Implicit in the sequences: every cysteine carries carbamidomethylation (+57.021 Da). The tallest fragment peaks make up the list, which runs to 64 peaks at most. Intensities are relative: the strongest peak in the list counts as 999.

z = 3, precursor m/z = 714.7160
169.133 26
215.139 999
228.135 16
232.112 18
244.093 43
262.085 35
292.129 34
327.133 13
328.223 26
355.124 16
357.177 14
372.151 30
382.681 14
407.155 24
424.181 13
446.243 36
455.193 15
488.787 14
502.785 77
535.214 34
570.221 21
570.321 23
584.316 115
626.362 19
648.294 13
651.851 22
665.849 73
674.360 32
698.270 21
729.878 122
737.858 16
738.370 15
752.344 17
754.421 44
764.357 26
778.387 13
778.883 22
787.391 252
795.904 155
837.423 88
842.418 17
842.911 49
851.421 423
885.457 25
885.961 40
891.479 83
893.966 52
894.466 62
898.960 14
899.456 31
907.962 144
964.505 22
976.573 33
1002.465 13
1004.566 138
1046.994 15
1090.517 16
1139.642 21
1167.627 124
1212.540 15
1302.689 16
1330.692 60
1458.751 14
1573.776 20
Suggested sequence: VQLREQHLYYQDQLLPV
Est. probability: 99%
Not ruled out: none
Modifications: none; Molecular formula: C98H152N26O28; Monoisotopic mass: 2141.1269 Da; Neutral mass: 2141.126 Da; Residues whose order the peaks leave open: V1-Q2, L3-E5, P16-V17
Peak assignments:
- 215.139: y2
- 228.135: b2
- 244.093: QD internal
- 292.129: YQ internal
- 327.133: YY internal
- 328.223: y3
- 357.177: DQL internal
- 372.151: QDQ internal
- 407.155: YQD internal
- 446.243: b7²⁺
- 455.193: YYQ internal
- 502.785: b8²⁺
- 535.214: YQDQ internal
- 570.221: YYQD internal
- 584.316: b9²⁺
- 626.362: b5
- 665.849: b10²⁺
- 729.878: b11²⁺
- 754.421: b6
- 778.387: b12-H2O²⁺
- 778.883: b12-NH3²⁺
- 787.391: b12²⁺
- 842.418: b13-H2O²⁺
- 842.911: b13-NH3²⁺
- 851.421: b13²⁺
- 891.479: b7
- 898.960: b14-H2O²⁺
- 899.456: b14-NH3²⁺
- 907.962: b14²⁺
- 964.505: b15²⁺
- 976.573: a8
- 1004.566: b8
- 1167.627: b9
- 1302.689: a10
- 1330.692: b10
- 1458.751: b11
- 1573.776: b12

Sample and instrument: Taxon: Homo sapiens. Sample details: material: healthy skin; clinical group: healthy volunteer. The enzyme used for digestion was trypsin. Tandem mass spectra were obtained on Q Exactive by means of HCD fragmentation.